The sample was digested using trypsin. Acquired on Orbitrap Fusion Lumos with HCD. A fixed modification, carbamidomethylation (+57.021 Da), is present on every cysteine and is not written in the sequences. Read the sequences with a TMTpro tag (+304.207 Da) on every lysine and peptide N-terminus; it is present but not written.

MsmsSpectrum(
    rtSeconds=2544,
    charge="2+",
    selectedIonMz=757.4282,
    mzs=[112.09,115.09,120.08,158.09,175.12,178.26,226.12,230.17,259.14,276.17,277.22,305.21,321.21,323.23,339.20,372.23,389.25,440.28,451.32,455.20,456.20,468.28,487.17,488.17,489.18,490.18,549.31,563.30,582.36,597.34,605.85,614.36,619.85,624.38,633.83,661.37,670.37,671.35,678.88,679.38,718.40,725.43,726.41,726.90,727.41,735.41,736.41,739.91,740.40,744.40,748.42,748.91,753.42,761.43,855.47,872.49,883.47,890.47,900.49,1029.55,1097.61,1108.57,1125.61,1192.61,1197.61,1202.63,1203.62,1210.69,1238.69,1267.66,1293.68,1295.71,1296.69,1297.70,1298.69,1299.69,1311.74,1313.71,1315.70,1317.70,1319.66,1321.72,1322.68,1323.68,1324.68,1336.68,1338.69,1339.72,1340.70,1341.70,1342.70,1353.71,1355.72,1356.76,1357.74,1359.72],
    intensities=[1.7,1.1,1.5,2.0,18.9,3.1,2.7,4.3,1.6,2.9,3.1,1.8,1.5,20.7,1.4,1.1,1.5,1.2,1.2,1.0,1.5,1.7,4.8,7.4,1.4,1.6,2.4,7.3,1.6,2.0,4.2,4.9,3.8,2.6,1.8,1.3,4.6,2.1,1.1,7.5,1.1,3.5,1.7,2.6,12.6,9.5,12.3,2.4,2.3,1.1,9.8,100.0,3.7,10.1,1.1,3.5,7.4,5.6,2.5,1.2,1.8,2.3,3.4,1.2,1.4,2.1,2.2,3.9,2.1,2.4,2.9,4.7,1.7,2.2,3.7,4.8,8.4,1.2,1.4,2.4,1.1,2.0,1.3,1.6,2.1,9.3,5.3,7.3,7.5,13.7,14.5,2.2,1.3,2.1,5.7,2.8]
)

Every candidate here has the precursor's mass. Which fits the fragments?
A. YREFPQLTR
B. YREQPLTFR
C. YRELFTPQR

Answer: A
Matched b and y ions per candidate: 15 for A, 8 for B and 8 for C.

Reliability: 99%
Annotation: y(1) +R 175.12, y(2) +T 276.17, y(3) +L 389.25, y(5) +PQ 614.36, y(6) +F 761.43, y(7) +E 890.47, b(1) +Y 468.28, b(2) +R 624.38, b(3) +E 753.42, b(4) +F 900.49, b(6) +PQ 1125.61, b(6)^2 563.30, b(7) +L 1238.69, b(7)^2 619.85, b(8)^2 +T 670.37, y(1)-NH3 158.09, y(2)-NH3 259.14, y(3)-NH3 372.23, y(5)-NH3 597.34, y(6)-NH3 744.40, y(8)-NH3 1029.55, b(3)-H2O 735.41, b(4)-NH3 883.47, b(6)-NH3 1108.57, b(8)-H2O 1321.72, b(8)-H2O^2 661.37, a(1) 440.28, a(3) 725.43, a(6) 1097.61, a(7) 1210.69, precursor-H2O^2 748.42, precursor-NH3^2 748.91, internal PQ 226.12, internal PQL 339.20, Imm-R-NH3 112.09, Imm-F 120.08, tag ion 305.21